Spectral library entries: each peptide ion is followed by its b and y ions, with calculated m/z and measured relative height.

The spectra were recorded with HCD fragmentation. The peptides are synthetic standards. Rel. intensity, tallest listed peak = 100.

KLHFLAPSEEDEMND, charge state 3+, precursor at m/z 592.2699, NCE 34
134.045	61	y1
242.186	15	b2
248.088	45	y2
379.245	31	b3
404.247	8	b7++
512.285	23	b9++
526.314	21	b4
576.806	20	b10++
634.320	55	b11++
639.398	49	b5
698.841	25	b12++
710.435	100	b6
894.520	16	b8
1023.562	10	b9

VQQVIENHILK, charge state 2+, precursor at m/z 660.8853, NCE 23
147.113	13	y1
228.134	100	b2
260.197	17	y2
356.193	56	b3
373.281	6	y3
455.261	37	b4
474.749	2	b8++
510.340	8	y4
531.291	3	b9++
547.322	58	y9++
568.345	11	b5
587.833	4	b10++
611.351	34	y10++
624.383	17	y5
697.388	6	b6
753.425	39	y6
811.431	2	b7
866.509	68	y7
948.490	6	b8
965.578	51	y8
1061.574	13	b9
1093.636	94	y9
1174.658	15	b10

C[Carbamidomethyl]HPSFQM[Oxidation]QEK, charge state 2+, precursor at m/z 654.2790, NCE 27
147.113	2	y1
276.155	1	y2
298.097	94	b2
395.150	2	b3
404.214	1	y3
452.676	1	b7++
482.182	1	b4
505.734	7	y8++
516.705	2	b8++
551.249	2	y4
574.264	8	y9++
581.226	2	b9++
629.250	1	b5
679.308	2	y5
757.309	2	b6
826.376	3	y6
904.344	1	b7
913.408	4	y7
1010.461	100	y8
1032.403	1	b8
1161.445	3	b9

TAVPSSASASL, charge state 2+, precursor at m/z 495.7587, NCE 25
132.102	67	y1
173.092	81	b2
219.134	87	y2
272.160	46	b3
290.171	5	y3
377.203	4	y4
614.314	16	b7
701.346	39	b8
719.357	100	y8
772.384	20	b9
818.425	10	y9
859.416	27	b10

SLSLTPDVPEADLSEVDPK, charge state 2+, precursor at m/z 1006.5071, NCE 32
147.113	4	y1
201.123	52	b2
244.166	57	y2
288.155	43	b3
359.193	7	y3
401.239	8	b4
458.261	8	y4
502.287	27	b5
587.304	8	y5
600.293	7	y11++
674.336	10	y6
755.867	9	y14++
787.420	17	y7
806.391	3	y15++
813.435	5	b8
902.447	7	y8
973.484	9	y9
1102.526	5	y10
1199.579	100	y11
1298.647	17	y12
1413.674	6	y13
1510.727	82	y14
1611.775	7	y15

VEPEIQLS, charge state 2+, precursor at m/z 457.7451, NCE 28
106.050	67	y1
219.134	81	y2
229.118	88	b2
326.171	15	b3
347.193	7	y3
455.214	53	b4
568.298	84	b5
686.372	23	y6
696.356	100	b6
809.440	6	b7

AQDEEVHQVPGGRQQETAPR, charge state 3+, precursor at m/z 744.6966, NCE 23
200.103	17	b2
315.130	3	b3
444.173	5	b4
444.257	4	y4
573.215	9	b5
598.810	100	y11++
648.344	43	y12++
672.284	13	b6
712.374	25	y13++
780.903	75	y14++
809.342	16	b7
830.437	21	y15++
894.959	27	y16++
937.401	15	b8
959.480	11	y17++
980.959	4	b18++
1016.993	36	y18++
1036.469	34	b9

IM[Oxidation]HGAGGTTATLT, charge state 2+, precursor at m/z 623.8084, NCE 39
120.066	55	y1
233.150	100	y2
261.127	37	b2
292.136	3	b6++
320.647	6	b7++
371.171	19	b8++
398.186	58	b3
421.695	20	b9++
455.207	45	b4
457.213	2	b10++
507.737	7	b11++
526.244	80	b5
583.266	37	b6
640.287	51	b7
741.335	54	b8
842.383	28	b9
849.431	28	y10
913.420	34	b10
986.490	4	y11
1014.467	13	b11

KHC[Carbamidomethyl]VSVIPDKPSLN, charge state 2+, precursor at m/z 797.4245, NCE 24
133.061	2	y1
246.145	3	y2
266.161	20	b2
333.177	2	y3
426.192	9	b3
430.230	41	y4
525.260	16	b4
558.325	12	y5
612.292	4	b5
631.340	6	b11++
674.856	3	b12++
711.361	22	b6
731.398	39	b13++
733.377	76	y13++
770.404	89	y7
824.445	100	b7
883.488	21	y8
982.557	4	y9
1036.524	11	b9
1069.589	12	y10
1164.619	17	b10
1168.657	8	y11
1328.688	10	y12

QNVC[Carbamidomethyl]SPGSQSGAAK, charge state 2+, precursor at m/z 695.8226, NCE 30
147.113	3	y1
218.150	5	y2
243.109	27	b2
342.177	21	b3
346.208	3	y4
401.706	11	y9++
433.241	9	y5
445.222	3	y10++
525.238	3	y11++
648.331	6	y7
705.353	8	y8
802.405	100	y9
889.437	51	y10
1049.468	49	y11
1148.536	26	y12

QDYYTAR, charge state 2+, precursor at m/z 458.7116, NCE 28
175.119	15	y1
244.093	16	b2
246.156	24	y2
255.637	5	y4++
337.169	8	y5++
347.204	100	y3
407.156	4	b3
510.267	83	y4
673.330	62	y5
788.357	24	y6

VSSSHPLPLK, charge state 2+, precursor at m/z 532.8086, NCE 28
147.113	100	y1
187.108	17	b2
260.197	16	y2
354.687	9	b7++
357.250	49	y3
403.214	8	b8++
439.758	34	y8++
483.274	89	y9++
498.231	31	b5
567.386	65	y5
704.445	13	y6
708.367	32	b7
791.477	15	y7
878.509	44	y8
918.504	42	b9
965.541	43	y9

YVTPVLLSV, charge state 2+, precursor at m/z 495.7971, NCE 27
118.086	30	y1
205.118	100	y2
263.139	22	b2
318.202	8	y3
364.187	9	b3
560.308	12	b5
673.392	41	b6
728.455	8	y7
786.476	17	b7